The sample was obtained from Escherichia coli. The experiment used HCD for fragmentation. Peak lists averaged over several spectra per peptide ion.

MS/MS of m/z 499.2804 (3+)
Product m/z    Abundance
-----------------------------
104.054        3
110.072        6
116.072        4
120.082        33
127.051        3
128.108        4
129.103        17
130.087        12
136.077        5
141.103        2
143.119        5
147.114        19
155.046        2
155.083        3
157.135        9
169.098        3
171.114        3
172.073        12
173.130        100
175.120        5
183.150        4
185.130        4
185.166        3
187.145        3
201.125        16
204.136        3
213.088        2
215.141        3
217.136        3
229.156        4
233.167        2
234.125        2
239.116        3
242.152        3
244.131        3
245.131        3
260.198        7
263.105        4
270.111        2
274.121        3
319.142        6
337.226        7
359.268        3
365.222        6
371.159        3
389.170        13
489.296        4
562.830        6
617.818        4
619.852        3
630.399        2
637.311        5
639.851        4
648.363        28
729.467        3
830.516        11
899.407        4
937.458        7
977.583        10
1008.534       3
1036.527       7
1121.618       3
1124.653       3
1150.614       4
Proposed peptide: SLGNFFTVRDVLK
Conf.: 99%
Competing matches: n/a
Molecular formula: C69H110N18O19 | Calculated monoisotopic mass: 1494.8195 Da | Intensity explained: 64% | From protein: Cysteine--tRNA ligase (cysS, P21888) | Protein positions: 270-282
Identified fragments:
120.082  imm. F
129.103  y1-H2O
130.087  y1-NH3
143.119  internal-LG-CO
147.114  y1
171.114  internal-LG
172.073  internal-GN
173.130  a2
201.125  b2
260.198  y2
319.142  internal-GNF
359.268  y3
489.296  y8^2+
562.830  y9^2+
619.852  y10^2+
630.399  y5
639.851  y11-NH3^2+
648.363  y11^2+
729.467  y6
830.516  y7
977.583  y8
1124.653  y9